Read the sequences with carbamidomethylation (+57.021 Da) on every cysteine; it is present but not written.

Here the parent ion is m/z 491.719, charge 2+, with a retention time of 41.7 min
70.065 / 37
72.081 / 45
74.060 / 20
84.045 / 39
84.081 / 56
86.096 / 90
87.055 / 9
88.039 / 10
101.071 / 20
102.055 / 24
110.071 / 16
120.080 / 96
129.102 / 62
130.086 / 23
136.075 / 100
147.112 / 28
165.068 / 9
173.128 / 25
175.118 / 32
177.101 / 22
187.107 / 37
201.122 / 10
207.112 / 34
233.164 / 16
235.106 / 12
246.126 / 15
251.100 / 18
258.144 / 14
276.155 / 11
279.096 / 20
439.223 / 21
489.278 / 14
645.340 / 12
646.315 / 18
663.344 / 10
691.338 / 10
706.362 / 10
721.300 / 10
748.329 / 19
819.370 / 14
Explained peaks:
84.05	imm E-H2O
84.08	imm K-NH3
86.10	imm L/I
88.04	imm D
102.06	imm E
129.10	y1-H2O
130.09	y1-NH3
136.08	imm Y
147.11	y1
207.11	a2
235.11	b2
258.14	y2-H2O
276.16	y2
748.33	y6
819.37	y7
Best hit: YALEDDEK, very likely, 90%
Modified residues: none
Molecular formula: C42H63N9O18
Calculated mass: 981.4291 Da
Intensity explained: 49%
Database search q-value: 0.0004
Protein match: Uncharacterized protein (MEDL_32420, A0A8S3SEC9)
Position in protein: 75-82

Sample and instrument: The sample was taken from Mytilus edulis. Protease for the digest: trypsin. MS/MS acquired on Q Exactive.